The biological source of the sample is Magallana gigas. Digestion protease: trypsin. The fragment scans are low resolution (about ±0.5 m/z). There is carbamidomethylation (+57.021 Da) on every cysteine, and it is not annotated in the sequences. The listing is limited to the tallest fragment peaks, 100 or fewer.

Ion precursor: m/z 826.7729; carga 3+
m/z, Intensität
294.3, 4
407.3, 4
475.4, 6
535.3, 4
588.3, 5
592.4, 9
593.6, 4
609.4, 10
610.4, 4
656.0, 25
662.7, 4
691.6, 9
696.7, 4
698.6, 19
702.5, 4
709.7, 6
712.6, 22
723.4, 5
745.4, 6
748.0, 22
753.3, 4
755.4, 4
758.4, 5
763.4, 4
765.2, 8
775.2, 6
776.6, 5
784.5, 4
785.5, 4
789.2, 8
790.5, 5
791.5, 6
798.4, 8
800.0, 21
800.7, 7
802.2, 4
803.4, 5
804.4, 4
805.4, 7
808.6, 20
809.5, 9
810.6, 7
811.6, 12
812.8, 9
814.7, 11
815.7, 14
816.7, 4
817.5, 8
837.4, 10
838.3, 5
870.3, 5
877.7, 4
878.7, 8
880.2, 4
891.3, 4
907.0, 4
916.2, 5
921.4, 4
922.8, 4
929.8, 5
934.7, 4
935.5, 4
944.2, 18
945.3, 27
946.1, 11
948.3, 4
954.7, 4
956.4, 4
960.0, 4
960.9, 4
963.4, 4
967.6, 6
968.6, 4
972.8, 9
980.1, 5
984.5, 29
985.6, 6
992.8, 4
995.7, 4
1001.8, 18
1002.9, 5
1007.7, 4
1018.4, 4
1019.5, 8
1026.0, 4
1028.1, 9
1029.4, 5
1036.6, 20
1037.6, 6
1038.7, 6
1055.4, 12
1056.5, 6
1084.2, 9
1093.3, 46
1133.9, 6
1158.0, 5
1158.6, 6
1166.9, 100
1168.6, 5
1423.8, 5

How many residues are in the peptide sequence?
Residues: 22.

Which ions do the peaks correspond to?
* 407.3 = y3
* 535.3 = y4
* 592.4 = y5
* 593.6 = y5+i
* 656.0 = b12²⁺
* 712.6 = b13²⁺
* 723.4 = y6
* 748.0 = b14²⁺
* 755.4 = y13²⁺
* 837.4 = y7
* 838.3 = y7+i
* 878.7 = b16²⁺
* 944.2 = b17²⁺
* 972.8 = b18²⁺
* 984.5 = y8
* 985.6 = y8+i
* 1036.6 = b19²⁺
* 1055.4 = y9
* 1056.5 = y9+i
* 1084.2 = y19²⁺ or b20-H2O²⁺
* 1093.3 = b20²⁺
* 1166.9 = b21²⁺
* 1168.6 = y10
* 1423.8 = b13

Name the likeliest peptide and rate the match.
LVVVDGDRDILDIAFNMGQIFK
Probability: 0.99

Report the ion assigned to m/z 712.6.
The ion b13²⁺ accounts for m/z 712.6: the first 13 residues (LVVVDGDRDILDI), charge 2+.